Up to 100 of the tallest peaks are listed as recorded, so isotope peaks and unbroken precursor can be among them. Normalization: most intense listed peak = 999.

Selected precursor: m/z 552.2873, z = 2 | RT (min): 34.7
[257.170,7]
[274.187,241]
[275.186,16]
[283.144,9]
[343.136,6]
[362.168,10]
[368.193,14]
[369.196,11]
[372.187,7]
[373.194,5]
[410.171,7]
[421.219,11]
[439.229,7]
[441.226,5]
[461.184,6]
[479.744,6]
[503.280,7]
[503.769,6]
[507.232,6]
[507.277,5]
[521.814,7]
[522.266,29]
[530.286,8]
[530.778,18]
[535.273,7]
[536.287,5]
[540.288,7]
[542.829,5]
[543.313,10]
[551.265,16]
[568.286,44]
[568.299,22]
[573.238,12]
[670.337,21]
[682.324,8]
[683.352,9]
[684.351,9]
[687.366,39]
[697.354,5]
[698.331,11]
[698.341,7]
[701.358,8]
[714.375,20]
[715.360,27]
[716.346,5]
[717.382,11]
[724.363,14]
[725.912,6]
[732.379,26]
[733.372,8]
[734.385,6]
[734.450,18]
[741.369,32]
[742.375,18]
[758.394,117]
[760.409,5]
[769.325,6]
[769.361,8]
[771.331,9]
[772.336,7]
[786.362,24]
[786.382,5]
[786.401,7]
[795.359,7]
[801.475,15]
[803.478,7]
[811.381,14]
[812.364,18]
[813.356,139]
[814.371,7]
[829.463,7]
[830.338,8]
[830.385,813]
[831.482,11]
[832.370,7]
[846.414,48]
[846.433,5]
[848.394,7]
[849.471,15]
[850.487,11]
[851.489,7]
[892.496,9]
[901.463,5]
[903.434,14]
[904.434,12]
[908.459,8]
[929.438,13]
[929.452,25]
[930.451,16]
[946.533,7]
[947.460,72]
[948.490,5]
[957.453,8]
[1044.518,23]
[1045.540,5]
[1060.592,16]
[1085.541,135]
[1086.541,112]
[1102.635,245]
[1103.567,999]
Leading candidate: RTYFFDVR
Estimated confidence: very strong, 99%
Formula: C52H74N14O13
Calculated mass: 1102.5560 Da
Share of listed intensity explained: 64%
Bonds covered: 7 of 7
Protein match: DUF3276 family protein (D1631_17570, A0A3M7TJG7)
Observed mass: 1102.560 Da
Explained peaks: 1103.567 is precursor; 830.385 is b6; 274.187 is y2; 813.356 is b6-NH3; 947.460 is y7; 846.414 is y6; 568.286 is b4; 687.366 is a5; 715.360 is b5; 929.452 is b7; 930.451 is b7 iso1; 573.238 is internal YFFD; 421.219 is b3; 698.331 is b5-NH3; 362.168 is internal FDV; 683.352 is y5; 372.187 is y3-NH3; 410.171 is internal FFD; 536.287 is y4

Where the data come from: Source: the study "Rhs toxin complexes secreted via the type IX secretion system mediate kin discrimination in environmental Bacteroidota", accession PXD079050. The sample derives from Chryseobacterium nematophagum. Sample details: material: culture supernatant (secreted proteins); genotype: wild type; time: overnight culture; extract: TCA precipitation. The sample was digested using trypsin. Instrument = timsTOF HT.